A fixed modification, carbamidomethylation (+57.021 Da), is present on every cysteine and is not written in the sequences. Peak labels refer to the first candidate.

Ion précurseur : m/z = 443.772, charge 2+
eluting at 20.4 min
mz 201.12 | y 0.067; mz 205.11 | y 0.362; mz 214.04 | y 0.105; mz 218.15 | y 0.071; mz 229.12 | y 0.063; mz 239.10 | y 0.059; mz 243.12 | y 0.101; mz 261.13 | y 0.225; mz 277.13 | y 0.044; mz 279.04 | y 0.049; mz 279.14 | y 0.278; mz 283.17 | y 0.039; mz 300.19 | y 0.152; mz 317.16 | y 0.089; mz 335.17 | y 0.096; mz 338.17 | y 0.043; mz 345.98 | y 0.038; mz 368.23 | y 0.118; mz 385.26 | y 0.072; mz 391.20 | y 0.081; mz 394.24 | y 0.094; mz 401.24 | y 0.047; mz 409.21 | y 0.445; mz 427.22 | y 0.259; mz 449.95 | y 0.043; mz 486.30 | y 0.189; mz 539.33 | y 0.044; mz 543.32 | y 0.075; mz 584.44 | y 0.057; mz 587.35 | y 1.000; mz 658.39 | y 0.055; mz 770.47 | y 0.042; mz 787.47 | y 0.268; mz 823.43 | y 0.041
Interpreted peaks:
mz,ion
587.35,y5
787.47,y6
486.30,y4
300.19,b2
368.23,y3-NH3
394.24,y6++
385.26,y3
401.24,b3
283.17,b2-NH3
Suggested sequence: VK[Lactyl]TTPLR (75%)
Neutral mass: 885.529 Da

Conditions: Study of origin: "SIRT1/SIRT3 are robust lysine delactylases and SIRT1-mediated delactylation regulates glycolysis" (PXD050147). Source species: Homo sapiens. Conditions of this sample: strain: HepG2; material: cells; health: hepatoblastoma; genotype: SIRT1 knockout; extract: lysine lactylation peptide enrichment (pan anti-Kla). The protease here was trypsin. Recorded with HCD fragmentation (instrument: Q Exactive HF).